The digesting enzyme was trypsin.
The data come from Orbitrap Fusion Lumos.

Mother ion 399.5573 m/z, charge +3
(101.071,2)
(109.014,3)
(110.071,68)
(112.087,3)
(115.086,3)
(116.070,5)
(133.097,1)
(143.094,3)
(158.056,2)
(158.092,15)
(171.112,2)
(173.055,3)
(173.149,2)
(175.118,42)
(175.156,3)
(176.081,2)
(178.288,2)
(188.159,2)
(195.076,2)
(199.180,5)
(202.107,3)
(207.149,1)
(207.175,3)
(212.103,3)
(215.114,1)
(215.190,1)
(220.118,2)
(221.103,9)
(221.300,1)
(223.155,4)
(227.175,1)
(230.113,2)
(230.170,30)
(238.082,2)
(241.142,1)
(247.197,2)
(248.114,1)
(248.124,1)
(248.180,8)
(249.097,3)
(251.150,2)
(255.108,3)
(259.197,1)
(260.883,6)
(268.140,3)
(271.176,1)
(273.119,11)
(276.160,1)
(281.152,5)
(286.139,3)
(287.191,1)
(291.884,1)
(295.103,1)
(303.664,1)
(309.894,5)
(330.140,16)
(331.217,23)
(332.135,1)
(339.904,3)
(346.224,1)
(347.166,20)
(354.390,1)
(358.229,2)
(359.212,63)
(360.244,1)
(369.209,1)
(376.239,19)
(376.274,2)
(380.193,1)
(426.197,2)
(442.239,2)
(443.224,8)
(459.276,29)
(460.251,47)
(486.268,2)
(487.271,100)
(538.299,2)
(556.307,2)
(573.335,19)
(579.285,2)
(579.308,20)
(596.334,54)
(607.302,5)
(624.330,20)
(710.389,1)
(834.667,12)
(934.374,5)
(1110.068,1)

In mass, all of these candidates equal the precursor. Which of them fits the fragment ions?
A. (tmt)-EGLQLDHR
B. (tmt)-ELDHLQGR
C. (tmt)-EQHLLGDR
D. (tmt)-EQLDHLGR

(tmt)-EQHLLGDR, listed as C. In terms of matched b and y ions, the counts are 2 for A, 2 for B, 9 for C and 4 for D.

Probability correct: 99%
Assignments: imm Q (101.071), imm H (110.071), imm R-NH3 (112.087), y(1)-NH3 (158.092), int. LG (171.112), int. GD (173.055), y(1) (175.118), int. LL-CO (199.180), int. HL-CO (223.155), int. LL (227.175), intact tag (230.170), int. HL (251.150), y(2)-NH3 (273.119), int. LGD (286.139), b(3)-H2O(2+) (303.664), y(3)-NH3 (330.140), a(1) (331.217), y(3) (347.166), b(1) (359.212), b(4)(2+) (369.209), y(4)-H2O (442.239), y(4)-NH3 (443.224), a(2) (459.276), y(4) (460.251), b(2) (487.271), y(5)-NH3 (556.307), y(5) (573.335), a(3) (596.334), b(3)-NH3 (607.302), b(3) (624.330), y(6) (710.389)